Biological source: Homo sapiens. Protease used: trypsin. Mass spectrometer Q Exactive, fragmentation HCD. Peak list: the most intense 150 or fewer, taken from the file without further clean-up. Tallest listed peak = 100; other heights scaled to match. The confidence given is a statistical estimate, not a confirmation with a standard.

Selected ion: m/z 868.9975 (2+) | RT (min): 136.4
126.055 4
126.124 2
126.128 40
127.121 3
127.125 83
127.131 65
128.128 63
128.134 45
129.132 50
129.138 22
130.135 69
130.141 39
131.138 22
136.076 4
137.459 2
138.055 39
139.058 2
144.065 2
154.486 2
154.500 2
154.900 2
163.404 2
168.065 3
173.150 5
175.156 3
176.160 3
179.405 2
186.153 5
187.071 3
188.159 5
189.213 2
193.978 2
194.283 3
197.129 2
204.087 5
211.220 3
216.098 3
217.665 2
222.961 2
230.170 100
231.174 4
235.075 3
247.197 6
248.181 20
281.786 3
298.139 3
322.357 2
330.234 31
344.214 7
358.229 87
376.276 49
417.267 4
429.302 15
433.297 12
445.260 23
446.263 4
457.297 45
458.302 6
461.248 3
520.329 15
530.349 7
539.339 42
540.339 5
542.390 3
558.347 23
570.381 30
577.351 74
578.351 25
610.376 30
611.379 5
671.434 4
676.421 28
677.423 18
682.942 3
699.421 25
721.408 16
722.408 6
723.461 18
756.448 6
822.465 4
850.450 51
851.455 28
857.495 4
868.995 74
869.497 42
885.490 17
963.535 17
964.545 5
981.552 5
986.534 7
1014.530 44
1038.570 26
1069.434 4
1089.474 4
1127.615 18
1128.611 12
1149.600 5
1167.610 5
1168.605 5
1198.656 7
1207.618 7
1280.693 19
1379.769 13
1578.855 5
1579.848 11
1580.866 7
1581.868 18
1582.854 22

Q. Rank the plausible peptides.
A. (tmt)-QVLEGEEIAYK(tmt) 0.99

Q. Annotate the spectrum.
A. 126.124 tag reporter, 126.128 tag reporter, 127.121 tag reporter, 127.125 tag reporter, 127.131 tag reporter, 128.128 tag reporter, 128.134 tag reporter, 129.132 tag reporter, 129.138 tag reporter, 130.135 tag reporter, 130.141 tag reporter, 131.138 tag reporter, 136.076 Imm-Y, 187.071 int. EG, 230.170 whole tag, 231.174 whole tag iso1, 330.234 a(1), 358.229 b(1), 376.276 y(1), 429.302 a(2), 457.297 b(2), 458.302 b(2) iso1, 539.339 y(2), 540.339 y(2) iso1, 542.390 a(3), 570.381 b(3), 610.376 y(3), 611.379 y(3) iso1, 671.434 a(4), 699.421 b(4), 723.461 y(4), 756.448 b(5), 857.495 a(6), 868.995 p++, 869.497 p++ iso1, 885.490 b(6), 963.535 y(6)-H2O, 964.545 y(6)-H2O iso1, 981.552 y(6), 986.534 a(7), 1014.530 b(7), 1038.570 y(7), 1127.615 b(8), 1128.611 b(8) iso1, 1149.600 y(8)-H2O, 1167.610 y(8), 1168.605 y(8) iso1, 1198.656 b(9), 1280.693 y(9), 1379.769 y(10)

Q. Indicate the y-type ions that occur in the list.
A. y1, y2, y3, y4, y6, y7, y8, y9 and y10.